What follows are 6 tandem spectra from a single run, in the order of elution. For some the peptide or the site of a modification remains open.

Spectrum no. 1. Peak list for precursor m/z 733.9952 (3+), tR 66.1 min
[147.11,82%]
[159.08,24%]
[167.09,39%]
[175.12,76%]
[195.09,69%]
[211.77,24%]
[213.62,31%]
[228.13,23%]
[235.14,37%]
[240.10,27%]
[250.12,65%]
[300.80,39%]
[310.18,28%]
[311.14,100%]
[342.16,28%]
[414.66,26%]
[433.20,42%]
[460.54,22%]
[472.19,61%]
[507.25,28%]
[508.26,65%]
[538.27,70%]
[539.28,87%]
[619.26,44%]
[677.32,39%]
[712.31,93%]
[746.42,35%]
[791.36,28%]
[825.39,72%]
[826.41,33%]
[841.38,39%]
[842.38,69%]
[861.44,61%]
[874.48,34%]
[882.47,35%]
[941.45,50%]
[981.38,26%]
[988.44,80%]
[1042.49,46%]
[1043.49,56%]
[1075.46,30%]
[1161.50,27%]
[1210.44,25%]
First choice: NYGHFPGTNSHYLGGC[Carbamidomethyl]QYK, very likely, 90%
Measured neutral mass: 2198.964 Da
Peaks accounted for: y6 = 712.31, y1 = 147.11, b9 = 988.44, y7 = 825.39, a2 = 250.12, b4 = 472.19, b5 = 619.26, b10 = 1075.46, GHF internal = 342.16, y14++ = 791.36, y2 = 310.18, LGG internal = 228.13

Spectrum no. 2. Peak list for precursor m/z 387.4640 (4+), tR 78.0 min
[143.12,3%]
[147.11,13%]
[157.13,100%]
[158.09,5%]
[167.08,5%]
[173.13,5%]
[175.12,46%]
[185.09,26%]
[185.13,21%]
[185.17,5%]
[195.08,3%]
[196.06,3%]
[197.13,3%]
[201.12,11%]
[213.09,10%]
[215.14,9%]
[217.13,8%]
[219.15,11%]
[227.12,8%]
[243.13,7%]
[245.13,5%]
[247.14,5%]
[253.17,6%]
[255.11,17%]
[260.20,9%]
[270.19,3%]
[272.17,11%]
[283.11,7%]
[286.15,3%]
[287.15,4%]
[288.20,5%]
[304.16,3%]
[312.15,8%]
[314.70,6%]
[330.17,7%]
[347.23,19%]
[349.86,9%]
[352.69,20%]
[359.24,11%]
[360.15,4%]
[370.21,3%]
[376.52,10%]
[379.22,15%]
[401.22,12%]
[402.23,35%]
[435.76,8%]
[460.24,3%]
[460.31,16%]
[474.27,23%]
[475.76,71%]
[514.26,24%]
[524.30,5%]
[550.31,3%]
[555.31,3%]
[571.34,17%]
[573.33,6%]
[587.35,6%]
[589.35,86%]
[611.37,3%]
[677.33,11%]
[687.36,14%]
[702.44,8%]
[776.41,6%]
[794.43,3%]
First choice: LREDYLESLRPR, near certain, 99%
Measured neutral mass: 1545.827 Da
Peaks accounted for: y1 = 175.12, b4 = 514.26, y6++ = 379.22, b5 = 677.33, y2 = 272.17, y7++ = 435.76, b5-H2O++ = 330.17, b2-NH3 = 253.17, y5++ = 314.70, y1-NH3 = 158.09, b2 = 270.19, y6-H2O++ = 370.21, y5-NH3 = 611.37
Looks chimeric with: TKETLLDAIR/3 at m/z 387.23, with y2 = 288.20, y3 = 359.24, b4 = 460.24, y4 = 474.27, b5 = 573.33, y5 = 587.35

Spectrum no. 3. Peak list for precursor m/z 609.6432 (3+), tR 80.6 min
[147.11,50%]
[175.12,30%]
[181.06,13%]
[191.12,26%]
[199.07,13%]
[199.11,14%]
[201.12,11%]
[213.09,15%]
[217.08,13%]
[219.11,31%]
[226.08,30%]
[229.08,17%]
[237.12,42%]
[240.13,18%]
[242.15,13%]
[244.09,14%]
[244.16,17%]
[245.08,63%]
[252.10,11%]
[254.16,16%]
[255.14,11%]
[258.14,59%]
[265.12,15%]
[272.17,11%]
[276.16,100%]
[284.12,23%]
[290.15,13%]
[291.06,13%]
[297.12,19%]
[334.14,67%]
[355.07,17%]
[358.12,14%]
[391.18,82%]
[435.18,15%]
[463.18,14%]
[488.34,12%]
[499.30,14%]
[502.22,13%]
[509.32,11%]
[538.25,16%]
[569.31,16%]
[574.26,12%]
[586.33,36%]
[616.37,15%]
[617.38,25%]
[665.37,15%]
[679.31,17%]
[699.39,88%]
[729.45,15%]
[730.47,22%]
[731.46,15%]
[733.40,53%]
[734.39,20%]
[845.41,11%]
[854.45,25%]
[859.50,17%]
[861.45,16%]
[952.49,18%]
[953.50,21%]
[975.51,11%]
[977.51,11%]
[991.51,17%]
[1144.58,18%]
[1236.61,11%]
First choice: ENADPRPSVQFSNLPR, near certain, 99%
Measured neutral mass: 1825.908 Da
Peaks accounted for: y12++ = 699.39, y6 = 733.40, y5 = 586.33, y1 = 175.12, b2-H2O = 226.08, ADP internal = 284.12, b3-H2O = 297.12, y7 = 861.45, y5-NH3 = 569.31, y2-H2O = 254.16, b2 = 244.09, y4 = 499.30, y2-NH3 = 255.14, y2 = 272.17

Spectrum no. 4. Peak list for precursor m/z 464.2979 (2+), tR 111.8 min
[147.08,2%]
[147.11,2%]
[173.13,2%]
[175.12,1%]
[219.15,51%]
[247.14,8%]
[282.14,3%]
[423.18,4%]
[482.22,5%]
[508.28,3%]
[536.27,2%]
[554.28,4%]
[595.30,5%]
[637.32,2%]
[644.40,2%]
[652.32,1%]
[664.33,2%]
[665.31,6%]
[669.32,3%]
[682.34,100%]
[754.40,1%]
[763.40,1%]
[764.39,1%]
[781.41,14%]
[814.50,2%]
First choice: LGILDAVVK, very likely, 90%
Measured neutral mass: 926.581 Da
Peaks accounted for: y8 = 814.50, y6 = 644.40, y1 = 147.11

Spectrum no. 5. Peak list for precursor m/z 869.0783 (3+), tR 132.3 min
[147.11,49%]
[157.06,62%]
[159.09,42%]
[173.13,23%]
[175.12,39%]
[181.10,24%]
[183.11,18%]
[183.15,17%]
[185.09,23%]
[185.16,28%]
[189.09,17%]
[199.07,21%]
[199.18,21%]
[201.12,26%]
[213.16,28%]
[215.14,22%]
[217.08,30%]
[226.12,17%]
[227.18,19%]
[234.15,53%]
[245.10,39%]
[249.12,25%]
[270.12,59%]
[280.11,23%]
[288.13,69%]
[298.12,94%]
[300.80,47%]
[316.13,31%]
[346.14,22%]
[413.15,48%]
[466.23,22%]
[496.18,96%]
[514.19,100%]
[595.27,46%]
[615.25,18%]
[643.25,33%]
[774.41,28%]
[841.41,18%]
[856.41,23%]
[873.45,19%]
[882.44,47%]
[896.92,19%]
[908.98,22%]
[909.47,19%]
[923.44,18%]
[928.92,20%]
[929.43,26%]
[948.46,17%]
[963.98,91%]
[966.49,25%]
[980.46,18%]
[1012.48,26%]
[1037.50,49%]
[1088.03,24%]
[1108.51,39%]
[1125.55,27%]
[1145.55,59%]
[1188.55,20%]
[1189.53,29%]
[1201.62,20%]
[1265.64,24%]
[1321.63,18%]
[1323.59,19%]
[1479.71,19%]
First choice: EWDTFYSEILGRPTTVDETMSK, near certain, 99%
Measured neutral mass: 2604.213 Da
Peaks accounted for: b4-H2O = 514.19, b2-H2O = 298.12, y17++ = 963.98, a2 = 288.13, y20++ = 1145.55, y2 = 234.15, y18++ = 1037.50, y1 = 147.11, b3-H2O = 413.15, y16++ = 882.44, y5 = 595.27, imm(W) = 159.09, y10 = 1108.51, b2 = 316.13, DT internal = 217.08, y14++ = 774.41, TV internal = 201.12, TF internal = 249.12, y19++ = 1088.03, TV-CO internal = 173.13, y4 = 466.23, IL-CO internal = 199.18, DT-H2O internal = 199.07, y16-H2O++ = 873.45, b11-H2O = 1323.59, b12-H2O = 1479.71, IL internal = 227.18, y12 = 1321.63, TV-H2O internal = 183.11, b16++ = 948.46, DT-CO internal = 189.09

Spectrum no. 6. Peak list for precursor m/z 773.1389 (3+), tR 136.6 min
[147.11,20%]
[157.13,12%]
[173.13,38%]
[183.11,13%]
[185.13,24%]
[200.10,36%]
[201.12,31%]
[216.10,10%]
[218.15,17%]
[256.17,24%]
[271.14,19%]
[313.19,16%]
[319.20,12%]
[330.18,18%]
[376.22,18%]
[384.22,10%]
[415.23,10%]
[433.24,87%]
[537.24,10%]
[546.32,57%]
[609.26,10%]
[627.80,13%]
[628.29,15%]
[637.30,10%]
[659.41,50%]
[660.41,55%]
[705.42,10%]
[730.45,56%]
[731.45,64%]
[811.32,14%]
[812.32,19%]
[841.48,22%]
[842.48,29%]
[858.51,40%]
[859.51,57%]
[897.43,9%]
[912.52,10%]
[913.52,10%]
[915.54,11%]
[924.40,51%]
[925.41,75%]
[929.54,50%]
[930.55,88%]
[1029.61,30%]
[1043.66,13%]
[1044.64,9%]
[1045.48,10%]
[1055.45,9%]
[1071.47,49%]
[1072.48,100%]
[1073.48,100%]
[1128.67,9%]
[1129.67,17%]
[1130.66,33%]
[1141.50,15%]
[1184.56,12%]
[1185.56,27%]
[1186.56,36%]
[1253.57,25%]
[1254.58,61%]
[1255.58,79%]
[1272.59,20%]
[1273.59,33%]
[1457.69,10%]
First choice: LAALPVAGAVIGGVVGGPIGLLAGFK, toss-up, 60% or anything else, toss-up, 40%
Measured neutral mass: 2316.395 Da
Peaks accounted for: y11 = 1029.61, b3 = 256.17, b2 = 185.13, y1 = 147.11, a2 = 157.13, y7 = 705.42, y12 = 1128.67
Looks chimeric with: DGADIHSDLFISIAQAILGGTAK/3 at m/z 771.74, with y2 = 218.15, y3 = 319.20, y4 = 376.22, y5 = 433.24, y6 = 546.32, b6 = 609.26, y7 = 659.41, y8 = 730.45, b8 = 811.32, y9 = 858.51, b9 = 924.40, y10 = 929.54, b10 = 1071.47, b11 = 1184.56

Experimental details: The sample was prepared from Rattus norvegicus. Proteolysis: trypsin. MS/MS on Q Exactive, fragmentation by HCD.